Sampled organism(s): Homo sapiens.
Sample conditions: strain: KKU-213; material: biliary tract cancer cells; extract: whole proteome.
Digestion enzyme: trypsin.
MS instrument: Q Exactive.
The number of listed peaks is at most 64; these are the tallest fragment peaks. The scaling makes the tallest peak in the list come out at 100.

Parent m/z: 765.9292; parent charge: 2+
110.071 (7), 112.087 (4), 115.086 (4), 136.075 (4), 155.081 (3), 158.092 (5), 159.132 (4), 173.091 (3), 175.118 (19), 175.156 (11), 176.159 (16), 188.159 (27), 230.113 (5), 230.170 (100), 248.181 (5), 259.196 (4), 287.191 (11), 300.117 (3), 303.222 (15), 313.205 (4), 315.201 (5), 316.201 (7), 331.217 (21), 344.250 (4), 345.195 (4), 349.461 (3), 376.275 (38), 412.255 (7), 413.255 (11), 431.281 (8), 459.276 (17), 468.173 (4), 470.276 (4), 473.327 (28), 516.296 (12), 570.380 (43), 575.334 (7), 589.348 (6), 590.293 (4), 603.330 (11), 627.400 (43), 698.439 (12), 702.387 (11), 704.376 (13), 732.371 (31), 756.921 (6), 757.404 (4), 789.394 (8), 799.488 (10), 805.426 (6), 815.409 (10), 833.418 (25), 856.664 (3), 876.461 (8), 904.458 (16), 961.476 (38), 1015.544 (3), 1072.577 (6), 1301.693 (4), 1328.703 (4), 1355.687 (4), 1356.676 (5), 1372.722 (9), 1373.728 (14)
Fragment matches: 376.275: y1 +K[TMT6plex], 473.327: y2 +P, 570.380: y3 +P, 627.400: y4 +G, 698.439: y5 +A, 799.488: y6 +T, 1072.577: y9 +GSE, 331.217: b1 +[TMT6plex]-T, 459.276: b2 +Q, 516.296: b3 +G, 603.330: b4 +S, 732.371: b5 +E, 833.418: b6 +T, 904.458: b7 +A, 961.476: b8 +G, 815.409: b6-18, 303.222: a1, 431.281: a2, 575.334: a4, 704.376: a5, 805.426: a6, 876.461: a7, 756.921: precursor-18^2, 155.081: internal-GP, 173.091: internal-TA, 230.113: internal-TAG, 230.170: cleaved tag
Putative peptide: [TMT6plex]-TQGSETAGPPK[TMT6plex]
Confidence in the match: confident
Theoretical neutral mass: 1529.8455 Da; Protein: Surfeit locus protein 6 (SURF6, O75683); Position in protein: 35-45; Organism: Homo sapiens; Observed mass: 1529.844 Da